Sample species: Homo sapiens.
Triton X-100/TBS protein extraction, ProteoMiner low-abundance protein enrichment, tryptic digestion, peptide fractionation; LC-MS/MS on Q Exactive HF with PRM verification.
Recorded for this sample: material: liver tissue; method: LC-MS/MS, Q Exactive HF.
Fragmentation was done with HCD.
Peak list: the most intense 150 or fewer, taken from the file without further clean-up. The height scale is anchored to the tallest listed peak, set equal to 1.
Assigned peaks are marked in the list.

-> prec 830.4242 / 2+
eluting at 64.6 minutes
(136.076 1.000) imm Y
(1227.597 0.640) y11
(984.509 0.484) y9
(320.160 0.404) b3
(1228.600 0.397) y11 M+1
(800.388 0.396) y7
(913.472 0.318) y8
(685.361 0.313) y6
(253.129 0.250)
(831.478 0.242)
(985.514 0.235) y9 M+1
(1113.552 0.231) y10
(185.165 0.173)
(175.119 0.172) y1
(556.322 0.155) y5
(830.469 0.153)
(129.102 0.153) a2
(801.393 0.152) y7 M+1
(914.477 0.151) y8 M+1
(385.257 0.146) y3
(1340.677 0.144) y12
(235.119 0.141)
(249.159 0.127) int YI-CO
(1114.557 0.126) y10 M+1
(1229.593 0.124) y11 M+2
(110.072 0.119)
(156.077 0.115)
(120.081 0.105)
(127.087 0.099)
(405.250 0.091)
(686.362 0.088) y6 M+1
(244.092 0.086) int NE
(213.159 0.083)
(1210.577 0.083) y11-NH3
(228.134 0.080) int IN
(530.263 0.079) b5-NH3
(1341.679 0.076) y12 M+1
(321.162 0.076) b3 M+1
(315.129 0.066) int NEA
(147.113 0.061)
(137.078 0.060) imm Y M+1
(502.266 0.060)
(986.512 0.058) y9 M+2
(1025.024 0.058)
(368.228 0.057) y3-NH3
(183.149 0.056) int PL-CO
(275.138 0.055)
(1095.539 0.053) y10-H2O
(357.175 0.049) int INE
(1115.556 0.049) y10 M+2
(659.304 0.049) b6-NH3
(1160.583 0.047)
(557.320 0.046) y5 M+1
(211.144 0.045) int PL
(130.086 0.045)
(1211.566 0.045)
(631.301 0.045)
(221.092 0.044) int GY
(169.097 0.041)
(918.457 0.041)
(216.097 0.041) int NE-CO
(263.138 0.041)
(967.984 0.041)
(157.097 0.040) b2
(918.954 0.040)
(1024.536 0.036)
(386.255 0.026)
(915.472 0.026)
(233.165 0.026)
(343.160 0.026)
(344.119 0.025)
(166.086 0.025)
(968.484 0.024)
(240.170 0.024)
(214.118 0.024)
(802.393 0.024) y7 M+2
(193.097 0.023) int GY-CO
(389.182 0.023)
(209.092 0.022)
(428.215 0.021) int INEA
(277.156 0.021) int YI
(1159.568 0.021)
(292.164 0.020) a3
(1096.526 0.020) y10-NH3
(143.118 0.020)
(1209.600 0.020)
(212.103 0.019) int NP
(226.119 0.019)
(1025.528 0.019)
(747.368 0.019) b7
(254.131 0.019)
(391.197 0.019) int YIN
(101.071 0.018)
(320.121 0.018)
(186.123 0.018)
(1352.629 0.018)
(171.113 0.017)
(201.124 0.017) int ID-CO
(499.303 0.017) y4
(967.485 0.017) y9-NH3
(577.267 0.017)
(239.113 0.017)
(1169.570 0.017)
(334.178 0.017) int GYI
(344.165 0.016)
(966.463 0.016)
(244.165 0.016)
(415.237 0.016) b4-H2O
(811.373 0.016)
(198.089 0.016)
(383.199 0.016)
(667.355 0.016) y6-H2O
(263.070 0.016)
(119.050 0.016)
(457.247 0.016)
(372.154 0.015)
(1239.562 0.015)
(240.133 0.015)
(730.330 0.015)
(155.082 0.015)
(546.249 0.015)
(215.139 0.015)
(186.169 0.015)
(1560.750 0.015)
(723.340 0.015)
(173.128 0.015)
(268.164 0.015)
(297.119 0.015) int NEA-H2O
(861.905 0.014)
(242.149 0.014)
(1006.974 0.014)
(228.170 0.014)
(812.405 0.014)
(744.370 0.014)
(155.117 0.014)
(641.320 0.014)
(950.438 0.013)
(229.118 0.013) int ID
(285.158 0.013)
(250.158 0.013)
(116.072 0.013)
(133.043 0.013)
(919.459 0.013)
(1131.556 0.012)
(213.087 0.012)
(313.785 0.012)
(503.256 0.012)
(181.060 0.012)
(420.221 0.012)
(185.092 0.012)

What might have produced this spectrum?
- VGYINEAIDEGNPLR (confidence 99%)

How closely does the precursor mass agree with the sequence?
m/z calculated: 830.4205. Resulting error: +4.5 ppm.

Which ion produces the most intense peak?
m/z 136.076 represents imm Y, namely the immonium ion of tyrosine.